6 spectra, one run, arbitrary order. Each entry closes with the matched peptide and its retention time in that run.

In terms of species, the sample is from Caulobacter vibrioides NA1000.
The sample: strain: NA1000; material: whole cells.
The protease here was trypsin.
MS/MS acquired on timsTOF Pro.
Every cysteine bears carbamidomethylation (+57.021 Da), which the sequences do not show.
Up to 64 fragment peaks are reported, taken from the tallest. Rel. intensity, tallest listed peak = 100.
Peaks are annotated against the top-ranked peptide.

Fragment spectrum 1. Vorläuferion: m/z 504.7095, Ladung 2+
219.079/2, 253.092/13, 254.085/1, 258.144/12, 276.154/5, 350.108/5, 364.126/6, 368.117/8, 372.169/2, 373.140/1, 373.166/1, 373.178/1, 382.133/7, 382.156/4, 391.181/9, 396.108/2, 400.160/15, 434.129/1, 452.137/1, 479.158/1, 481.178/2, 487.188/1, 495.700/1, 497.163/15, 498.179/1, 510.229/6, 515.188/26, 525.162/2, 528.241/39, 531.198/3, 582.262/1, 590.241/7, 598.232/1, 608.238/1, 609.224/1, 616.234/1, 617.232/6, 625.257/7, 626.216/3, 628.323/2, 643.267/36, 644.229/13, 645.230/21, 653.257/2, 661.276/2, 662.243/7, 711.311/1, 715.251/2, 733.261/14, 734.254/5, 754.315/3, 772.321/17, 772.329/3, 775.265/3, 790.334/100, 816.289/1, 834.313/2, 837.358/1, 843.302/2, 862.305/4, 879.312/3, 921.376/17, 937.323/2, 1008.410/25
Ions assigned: 276.154 -> y2 +EK; 391.181 -> y3 +D; 528.241 -> y4 +H; 643.267 -> y5 +D; 790.334 -> y6 +F; 921.376 -> y7 +M; 219.079 -> b2 +SM; 481.178 -> b4 +FD; 733.261 -> b6 +HD; 862.305 -> b7 +E; 258.144 -> y2-H2O; 373.166 -> y3-H2O; 510.229 -> y4-H2O; 625.257 -> y5-H2O; 772.329 -> y6-H2O; 715.251 -> b6-H2O; 834.313 -> a7; 495.700 -> prec-H2O++; 1008.410 -> prec; 253.092 -> internal DH; 364.126 -> internal HDE-H2O; 368.117 -> internal DHD; 382.133 -> internal HDE; 400.160 -> internal FDH; 497.163 -> internal DHDE; 515.188 -> internal FDHD; 531.198 -> internal MFDH
Proposed peptide: SMFDHDEK
Probability: 99%
Retention time: 17.2 min

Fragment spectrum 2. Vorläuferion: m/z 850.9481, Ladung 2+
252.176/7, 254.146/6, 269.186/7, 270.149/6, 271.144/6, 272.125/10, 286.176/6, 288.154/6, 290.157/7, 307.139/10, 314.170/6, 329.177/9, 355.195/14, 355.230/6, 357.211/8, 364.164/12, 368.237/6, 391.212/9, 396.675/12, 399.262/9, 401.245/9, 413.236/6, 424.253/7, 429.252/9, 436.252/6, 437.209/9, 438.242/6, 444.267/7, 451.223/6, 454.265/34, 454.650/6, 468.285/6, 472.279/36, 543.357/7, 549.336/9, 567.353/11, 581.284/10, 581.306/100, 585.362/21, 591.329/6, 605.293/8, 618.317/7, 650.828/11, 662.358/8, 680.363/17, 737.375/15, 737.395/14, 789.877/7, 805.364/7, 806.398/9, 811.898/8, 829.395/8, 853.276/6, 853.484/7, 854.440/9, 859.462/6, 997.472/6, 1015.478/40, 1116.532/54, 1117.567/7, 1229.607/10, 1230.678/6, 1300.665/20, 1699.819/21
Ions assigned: 581.306 -> y5; 680.363 -> y6 +V; 737.395 -> y7 +G; 1015.478 -> y9 +YD; 1116.532 -> y10 +T; 1229.607 -> y11 +I; 1300.665 -> y12 +A; 650.828 -> y12++; 288.154 -> b3 +SVT; 401.245 -> b4 +L; 472.279 -> b5 +A; 585.362 -> b6 +I; 329.177 -> y3-H2O; 662.358 -> y6-H2O; 997.472 -> y9-H2O; 270.149 -> b3-H2O; 454.265 -> b5-H2O; 567.353 -> b6-H2O; 272.125 -> internal DGV; 286.176 -> internal TLA; 364.164 -> internal PHE; 391.212 -> internal GVPH; 399.262 -> internal TLAI
Proposed peptide: SVTLAITYDGVPHEAK
Probability: 99%
Retention time: 34.4 min

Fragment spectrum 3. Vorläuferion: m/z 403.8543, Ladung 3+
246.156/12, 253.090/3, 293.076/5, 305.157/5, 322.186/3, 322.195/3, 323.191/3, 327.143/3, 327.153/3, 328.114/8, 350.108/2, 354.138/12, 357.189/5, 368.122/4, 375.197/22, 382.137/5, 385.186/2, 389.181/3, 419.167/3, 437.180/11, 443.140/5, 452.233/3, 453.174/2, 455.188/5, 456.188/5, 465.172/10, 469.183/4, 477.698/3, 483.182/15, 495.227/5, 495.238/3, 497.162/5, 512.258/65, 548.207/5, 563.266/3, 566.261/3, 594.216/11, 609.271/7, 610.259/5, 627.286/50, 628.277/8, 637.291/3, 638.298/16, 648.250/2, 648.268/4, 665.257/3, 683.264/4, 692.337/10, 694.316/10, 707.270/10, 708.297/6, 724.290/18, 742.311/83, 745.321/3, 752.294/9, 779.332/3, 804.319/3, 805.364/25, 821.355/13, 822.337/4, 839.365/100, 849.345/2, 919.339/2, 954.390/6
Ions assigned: 246.156 -> y2 +AR; 375.197 -> y3 +E; 512.258 -> y4 +H; 627.286 -> y5 +D; 742.311 -> y6 +D; 839.365 -> y7 +P; 954.390 -> y8 +D; 477.698 -> y8++; 357.189 -> y3-H2O; 495.227 -> y4-NH3; 609.271 -> y5-H2O; 610.259 -> y5-NH3; 821.355 -> y7-H2O; 822.337 -> y7-NH3; 469.183 -> y8-NH3++; 328.114 -> internal DPD; 368.122 -> internal DDH; 382.137 -> internal DHE; 443.140 -> internal DPDD; 453.174 -> internal DHEA; 465.172 -> internal PDDH; 497.162 -> internal DDHE; 594.216 -> internal PDDHE; 665.257 -> internal PDDHEA
Proposed peptide: LAADPDDHEAR
Probability: 99%
Retention time: 14.3 min

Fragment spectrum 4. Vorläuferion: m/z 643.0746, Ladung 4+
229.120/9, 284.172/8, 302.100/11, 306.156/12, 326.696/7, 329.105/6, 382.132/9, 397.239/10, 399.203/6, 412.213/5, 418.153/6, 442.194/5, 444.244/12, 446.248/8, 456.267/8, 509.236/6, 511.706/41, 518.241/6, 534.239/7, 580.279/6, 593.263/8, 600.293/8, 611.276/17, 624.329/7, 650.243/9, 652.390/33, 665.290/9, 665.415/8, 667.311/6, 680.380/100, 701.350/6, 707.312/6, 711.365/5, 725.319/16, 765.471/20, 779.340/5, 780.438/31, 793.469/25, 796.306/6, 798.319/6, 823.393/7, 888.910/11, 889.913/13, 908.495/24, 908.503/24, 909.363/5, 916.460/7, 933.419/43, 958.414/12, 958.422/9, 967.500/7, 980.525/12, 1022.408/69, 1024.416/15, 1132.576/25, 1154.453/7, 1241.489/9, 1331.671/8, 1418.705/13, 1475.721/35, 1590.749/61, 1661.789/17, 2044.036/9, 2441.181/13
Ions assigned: 284.172 -> y2 +HK; 611.276 -> y5 +PDD; 725.319 -> y6 +N; 933.419 -> y8 +HA; 1331.671 -> y12; 1418.705 -> y13 +S; 1475.721 -> y14 +G; 1590.749 -> y15 +D; 1661.789 -> y16 +A; 888.910 -> y17++ +D; 2441.181 -> y24; 399.203 -> b5; 680.380 -> b8 +PAL; 793.469 -> b9 +L; 397.239 -> b9++; 908.495 -> b10 +D; 593.263 -> y5-H2O; 707.312 -> y6-H2O; 779.340 -> y7-NH3; 701.350 -> y13-NH3++; 711.365 -> b16-NH3++; 652.390 -> a8; 765.471 -> a9; 229.120 -> internal LD; 302.100 -> internal DAD
Proposed peptide: GAGGRPALLDADGSSIVVHANPDDHK
Probability: 99%
Retention time: 31.4 min

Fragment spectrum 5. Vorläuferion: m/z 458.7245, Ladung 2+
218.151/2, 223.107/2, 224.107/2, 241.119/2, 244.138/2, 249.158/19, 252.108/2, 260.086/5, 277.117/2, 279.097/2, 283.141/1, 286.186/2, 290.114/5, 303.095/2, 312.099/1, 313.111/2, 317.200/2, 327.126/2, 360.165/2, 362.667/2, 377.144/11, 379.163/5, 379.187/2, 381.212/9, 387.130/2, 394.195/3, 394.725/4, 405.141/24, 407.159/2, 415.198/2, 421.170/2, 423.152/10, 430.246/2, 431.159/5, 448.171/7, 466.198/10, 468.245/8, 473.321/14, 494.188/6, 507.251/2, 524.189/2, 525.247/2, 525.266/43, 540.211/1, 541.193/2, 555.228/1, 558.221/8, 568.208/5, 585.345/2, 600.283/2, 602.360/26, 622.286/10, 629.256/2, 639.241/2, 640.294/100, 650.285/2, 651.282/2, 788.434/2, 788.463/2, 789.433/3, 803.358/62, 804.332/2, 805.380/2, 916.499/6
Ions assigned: 218.151 -> y2 +AK; 381.212 -> y3 +Y; 468.245 -> y4 +S; 525.266 -> y5 +G; 640.294 -> y6 +D; 803.358 -> y7 +Y; 507.251 -> y5-H2O; 622.286 -> y6-H2O; 249.158 -> a2; 260.086 -> internal DGS; 279.097 -> internal YD; 379.163 -> internal GSYA; 423.152 -> internal YDGS
Proposed peptide: LYDGSYAK
Probability: 99%
Retention time: 18.4 min

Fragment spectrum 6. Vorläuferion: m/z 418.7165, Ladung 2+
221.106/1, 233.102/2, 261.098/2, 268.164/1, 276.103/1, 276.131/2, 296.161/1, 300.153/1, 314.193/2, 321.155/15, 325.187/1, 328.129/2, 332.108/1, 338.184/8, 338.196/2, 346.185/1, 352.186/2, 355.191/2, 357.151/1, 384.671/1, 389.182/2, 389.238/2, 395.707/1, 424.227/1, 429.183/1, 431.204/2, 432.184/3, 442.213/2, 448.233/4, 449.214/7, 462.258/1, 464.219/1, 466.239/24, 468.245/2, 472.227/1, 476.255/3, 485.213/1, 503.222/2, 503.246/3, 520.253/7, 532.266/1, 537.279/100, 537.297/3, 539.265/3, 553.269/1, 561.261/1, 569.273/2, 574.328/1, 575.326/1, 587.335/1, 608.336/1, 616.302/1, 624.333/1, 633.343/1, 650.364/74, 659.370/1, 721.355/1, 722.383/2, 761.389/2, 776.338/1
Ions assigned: 338.184 -> y2 +YR; 466.239 -> y3 +Q; 537.279 -> y4 +A; 650.364 -> y5 +L; 300.153 -> b3 +GEL; 321.155 -> y2-NH3; 448.233 -> y3-H2O; 449.214 -> y3-NH3; 520.253 -> y4-NH3; 633.343 -> y5-NH3; 761.389 -> y6-H2O; 476.255 -> internal LAQY
Proposed peptide: GELAQYR
Probability: 99%
Retention time: 18.2 min